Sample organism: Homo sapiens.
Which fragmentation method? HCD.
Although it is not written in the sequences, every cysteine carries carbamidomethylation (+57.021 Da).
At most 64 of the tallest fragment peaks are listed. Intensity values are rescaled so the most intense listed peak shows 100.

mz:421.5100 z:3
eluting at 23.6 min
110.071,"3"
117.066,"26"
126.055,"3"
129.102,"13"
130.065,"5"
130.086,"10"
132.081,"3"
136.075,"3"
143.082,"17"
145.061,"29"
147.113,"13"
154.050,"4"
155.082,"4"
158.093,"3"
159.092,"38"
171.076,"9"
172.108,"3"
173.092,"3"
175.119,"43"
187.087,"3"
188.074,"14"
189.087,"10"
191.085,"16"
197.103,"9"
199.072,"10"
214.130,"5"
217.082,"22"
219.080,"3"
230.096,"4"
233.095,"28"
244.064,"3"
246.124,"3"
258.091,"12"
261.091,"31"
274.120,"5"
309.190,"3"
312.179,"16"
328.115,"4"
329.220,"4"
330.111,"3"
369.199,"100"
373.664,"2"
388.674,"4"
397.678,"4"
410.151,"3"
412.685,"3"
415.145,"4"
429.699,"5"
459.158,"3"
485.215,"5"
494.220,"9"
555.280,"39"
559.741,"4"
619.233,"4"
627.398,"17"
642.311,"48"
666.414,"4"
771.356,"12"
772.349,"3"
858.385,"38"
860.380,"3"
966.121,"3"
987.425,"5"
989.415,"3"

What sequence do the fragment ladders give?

The 3+ precursor ion, m/z 421.5100, has neutral mass 1261.508 Da.

Reading the y ions from the C-terminus, with water plus a proton (19.018) as the start:
y1 175.119: +156.101 = R
y2 312.179: +137.060 = H
y3 369.199: +57.020 = G
y4 555.280: +186.081 = W
y5 642.311: +87.031 = S
y6 771.356: +129.045 = E
y7 858.385: +87.029 = S
y8 987.425: +129.040 = E
Difference between MH+ and the last y ion: 275.09 = tentatively M(+15.99) + Q, order unknown

Partial sequence: [275.09]ESESWGHR.

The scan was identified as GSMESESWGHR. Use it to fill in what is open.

GSM accounts for the 275.09 gap (calc. 275.094).
Calculated mass 1261.515 Da; observed 1261.508 Da.

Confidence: 0.99
Fragment ions:
- 110.07: immonium H
- 117.07: a2
- 145.06: b2
- 158.09: y1-NH3
- 159.09: immonium W
- 175.12: y1
- 189.09: internal-ES-CO
- 191.09: internal-SM-CO
- 199.07: internal-ES-H2O
- 217.08: internal-ES
- 219.08: internal-SM
- 233.10: internal-ME-CO
- 246.12: internal-SW-CO
- 258.09: b3-H2O
- 261.09: internal-ME
- 274.12: internal-SW
- 312.18: y2
- 369.20: y3
- 429.70: y7^2
- 485.22: y8-H2O^2
- 494.22: y8^2
- 555.28: y4
- 559.74: y9^2
- 642.31: y5
- 771.36: y6
- 858.39: y7
- 987.43: y8